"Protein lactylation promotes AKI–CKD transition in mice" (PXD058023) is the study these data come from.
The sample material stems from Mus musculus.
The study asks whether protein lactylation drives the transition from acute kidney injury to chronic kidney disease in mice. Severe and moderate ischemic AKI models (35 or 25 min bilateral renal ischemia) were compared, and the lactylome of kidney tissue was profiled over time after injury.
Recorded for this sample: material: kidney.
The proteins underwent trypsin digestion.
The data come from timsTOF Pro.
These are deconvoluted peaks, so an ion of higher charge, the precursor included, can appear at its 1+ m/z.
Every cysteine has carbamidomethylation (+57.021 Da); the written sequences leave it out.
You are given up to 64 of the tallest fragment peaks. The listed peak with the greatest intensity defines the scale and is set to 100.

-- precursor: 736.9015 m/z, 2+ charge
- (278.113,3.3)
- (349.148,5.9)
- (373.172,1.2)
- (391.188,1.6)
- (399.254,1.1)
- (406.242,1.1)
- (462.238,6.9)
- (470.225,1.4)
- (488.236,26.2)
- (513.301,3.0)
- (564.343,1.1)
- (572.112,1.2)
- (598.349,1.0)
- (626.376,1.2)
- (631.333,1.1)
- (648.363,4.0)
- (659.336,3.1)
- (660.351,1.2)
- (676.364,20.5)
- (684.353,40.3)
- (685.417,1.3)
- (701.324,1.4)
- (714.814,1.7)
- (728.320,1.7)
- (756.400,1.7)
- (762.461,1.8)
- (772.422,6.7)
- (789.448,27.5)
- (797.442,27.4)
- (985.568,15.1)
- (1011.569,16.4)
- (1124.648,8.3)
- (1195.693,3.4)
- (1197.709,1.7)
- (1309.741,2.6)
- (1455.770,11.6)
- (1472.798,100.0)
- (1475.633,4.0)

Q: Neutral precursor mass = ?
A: The value is 1471.788 Da, the product of (m/z − 1.00728) and 2.

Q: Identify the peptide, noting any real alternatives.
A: YNALK[hydroxyisobutyryl]IPVPEDK
Probability correct: 90%

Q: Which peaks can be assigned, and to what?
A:
- b2, 278.113
- b3, 349.148
- y3-18, 373.172
- y3, 391.188
- b4, 462.238
- y4-18, 470.225
- y4, 488.236
- internal-NALK[hydroxyisobutyryl], 513.301
- y10^2+, 598.349
- b5-17, 659.336
- b5, 676.364
- y6, 684.353
- b6-17, 772.422
- b6, 789.448
- y7, 797.442
- b8, 985.568
- y8, 1011.569
- y9, 1124.648
- y10, 1195.693
- y11, 1309.741
- p, 1472.798